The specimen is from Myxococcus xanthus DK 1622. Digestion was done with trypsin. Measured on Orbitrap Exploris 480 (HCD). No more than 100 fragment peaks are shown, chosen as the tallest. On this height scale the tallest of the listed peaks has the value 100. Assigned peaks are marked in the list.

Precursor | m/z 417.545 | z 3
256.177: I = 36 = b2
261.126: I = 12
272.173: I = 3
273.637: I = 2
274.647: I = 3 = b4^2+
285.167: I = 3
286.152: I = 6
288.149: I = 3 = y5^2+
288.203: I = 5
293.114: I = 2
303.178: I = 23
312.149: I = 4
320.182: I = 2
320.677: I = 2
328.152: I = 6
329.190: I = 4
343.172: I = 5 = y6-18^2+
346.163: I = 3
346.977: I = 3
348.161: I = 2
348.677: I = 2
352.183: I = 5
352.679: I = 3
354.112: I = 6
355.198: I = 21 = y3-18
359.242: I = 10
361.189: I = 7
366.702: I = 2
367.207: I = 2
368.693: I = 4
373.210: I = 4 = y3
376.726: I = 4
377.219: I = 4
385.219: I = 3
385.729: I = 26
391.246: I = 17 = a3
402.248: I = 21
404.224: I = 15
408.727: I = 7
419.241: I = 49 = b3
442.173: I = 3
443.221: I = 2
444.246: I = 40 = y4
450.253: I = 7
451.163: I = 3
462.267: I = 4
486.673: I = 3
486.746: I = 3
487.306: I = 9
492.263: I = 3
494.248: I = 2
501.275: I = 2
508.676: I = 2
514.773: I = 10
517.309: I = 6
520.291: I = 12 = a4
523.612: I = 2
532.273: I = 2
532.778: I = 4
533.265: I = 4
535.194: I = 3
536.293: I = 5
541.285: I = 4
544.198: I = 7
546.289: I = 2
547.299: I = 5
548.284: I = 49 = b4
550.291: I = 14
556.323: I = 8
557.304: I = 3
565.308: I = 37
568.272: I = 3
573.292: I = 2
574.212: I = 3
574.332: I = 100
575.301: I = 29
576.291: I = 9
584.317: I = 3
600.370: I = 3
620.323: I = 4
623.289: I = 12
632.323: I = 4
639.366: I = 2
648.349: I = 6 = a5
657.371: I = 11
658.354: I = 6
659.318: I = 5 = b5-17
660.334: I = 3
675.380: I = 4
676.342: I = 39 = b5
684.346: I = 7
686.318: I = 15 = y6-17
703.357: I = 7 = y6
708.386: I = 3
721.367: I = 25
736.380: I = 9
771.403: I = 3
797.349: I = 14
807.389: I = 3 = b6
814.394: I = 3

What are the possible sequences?
RVYEQMAEPK
Certainty: confident
Alternatives: none in contention
Probable co-eluting peptide: LM(ox)SQALR [z=2] - 261.126 -> b2, 288.203 -> y2, 348.161 -> b3, 359.242 -> y3, 574.332 -> y5, 721.367 -> y6